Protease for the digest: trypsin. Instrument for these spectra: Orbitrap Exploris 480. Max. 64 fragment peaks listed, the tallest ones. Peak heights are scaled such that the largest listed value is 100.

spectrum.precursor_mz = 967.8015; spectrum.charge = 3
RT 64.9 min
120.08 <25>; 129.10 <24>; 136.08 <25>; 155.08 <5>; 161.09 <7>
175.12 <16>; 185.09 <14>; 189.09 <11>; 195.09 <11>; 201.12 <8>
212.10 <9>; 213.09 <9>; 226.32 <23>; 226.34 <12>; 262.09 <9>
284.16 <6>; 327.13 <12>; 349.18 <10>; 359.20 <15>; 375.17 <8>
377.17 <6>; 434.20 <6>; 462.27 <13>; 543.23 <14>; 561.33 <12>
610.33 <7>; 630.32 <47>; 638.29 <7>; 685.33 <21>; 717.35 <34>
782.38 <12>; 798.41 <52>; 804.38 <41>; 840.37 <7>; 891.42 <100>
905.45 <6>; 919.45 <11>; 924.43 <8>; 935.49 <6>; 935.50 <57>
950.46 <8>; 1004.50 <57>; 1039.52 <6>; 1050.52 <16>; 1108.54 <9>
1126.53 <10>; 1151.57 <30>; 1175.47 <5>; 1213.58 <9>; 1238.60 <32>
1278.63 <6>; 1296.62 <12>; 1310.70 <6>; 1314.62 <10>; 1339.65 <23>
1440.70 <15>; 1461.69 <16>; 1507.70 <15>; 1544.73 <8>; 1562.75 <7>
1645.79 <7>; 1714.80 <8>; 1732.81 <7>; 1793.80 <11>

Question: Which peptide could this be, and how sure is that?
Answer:
  TSPGRADLPGSSSTFTTSFISSSPSSPSR - 0.99

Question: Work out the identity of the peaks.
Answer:
  120.08 imm(F)
  155.08 PG internal
  161.09 a2
  175.12 y1
  185.09 SP internal
  189.09 b2
  201.12 IS internal
  359.20 y3
  610.33 PGRADL internal
  630.32 y6
  685.33 b7
  717.35 y7
  798.41 b8
  804.38 y8
  891.42 y9
  1004.50 y10
  1039.52 b11
  1108.54 b12-H2O
  1151.57 y11
  1213.58 b13
  1238.60 y12
  1296.62 b14-H2O
  1314.62 b14
  1339.65 y13
  1440.70 y14
  1461.69 b15
  1544.73 b16-H2O
  1562.75 b16
  1645.79 b17-H2O
  1732.81 b18-H2O